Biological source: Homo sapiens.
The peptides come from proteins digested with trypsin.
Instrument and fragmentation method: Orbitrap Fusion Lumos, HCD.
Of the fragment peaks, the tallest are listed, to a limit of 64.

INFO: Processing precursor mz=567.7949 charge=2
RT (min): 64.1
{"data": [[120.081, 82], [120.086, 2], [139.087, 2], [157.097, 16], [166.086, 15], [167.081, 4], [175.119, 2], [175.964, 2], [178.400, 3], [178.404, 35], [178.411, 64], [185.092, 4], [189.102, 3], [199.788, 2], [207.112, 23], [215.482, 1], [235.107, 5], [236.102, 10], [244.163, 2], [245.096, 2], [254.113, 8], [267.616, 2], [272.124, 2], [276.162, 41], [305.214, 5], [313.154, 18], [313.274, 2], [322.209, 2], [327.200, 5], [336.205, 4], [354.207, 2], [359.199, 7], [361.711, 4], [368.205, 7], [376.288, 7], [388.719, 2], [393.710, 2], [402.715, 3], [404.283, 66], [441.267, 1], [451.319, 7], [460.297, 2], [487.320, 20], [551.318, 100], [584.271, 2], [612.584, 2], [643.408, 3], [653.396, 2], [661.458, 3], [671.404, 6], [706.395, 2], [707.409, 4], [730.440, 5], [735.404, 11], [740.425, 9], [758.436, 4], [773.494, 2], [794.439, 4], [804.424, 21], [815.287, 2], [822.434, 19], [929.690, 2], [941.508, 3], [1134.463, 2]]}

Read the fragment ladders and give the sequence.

Precursor m/z = 567.7949, charge = 2+, neutral mass = 1133.575 Da.

y series (read from the C-terminus; start 19.018, water plus a proton):
y1 166.086: +147.068 = F
y2 313.154: +147.068 = F
y(n) 584.271: +271.117 = a gap (could be D + R, in either order)
Gap from the last y ion to MH+: 550.31 = a gap (could be M(+15.99) + V, after taking off the terminal +304.21, in either order)

In the b series, reading runs from the N-terminus and begins at a proton (1.007):
b1 404.283: +403.276 = V with the terminal +304.21
b2 551.318: +147.035 = M(+15.99)
b4 735.404: +184.086 = a gap (could be P + S, in either order)
b5 822.434: +87.030 = S
Gap from the last b ion to MH+ - H2O: 294.14 = possibly F + F

Combined: (tmtpro)-VM(ox)[184.086 Da]SFF. These steps give only the mass of each gap.

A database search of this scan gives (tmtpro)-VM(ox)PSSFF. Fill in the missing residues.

184.086: PS, 184.085 by calculation
Peptide mass: 1133.575 Da (calculated).

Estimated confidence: 0.98
Assigned peaks: 120.08 imm(F); 157.10 int(PS-CO); 166.09 y1; 167.08 int(PS-H2O); 185.09 int(PS); 207.11 int(SF-CO); 235.11 int(SF); 245.10 int(M(ox)P); 254.11 int(PSS-H2O); 272.12 int(PSS); 305.21 intact tag; 313.15 y2; 376.29 a1; 404.28 b1; 487.32 b2-CH4SO; 551.32 b2; 584.27 y5; 671.40 b4-CH4SO; 707.41 a4; 735.40 b4; 758.44 b5-CH4SO; 794.44 a5; 804.42 b5-H2O; 822.43 b5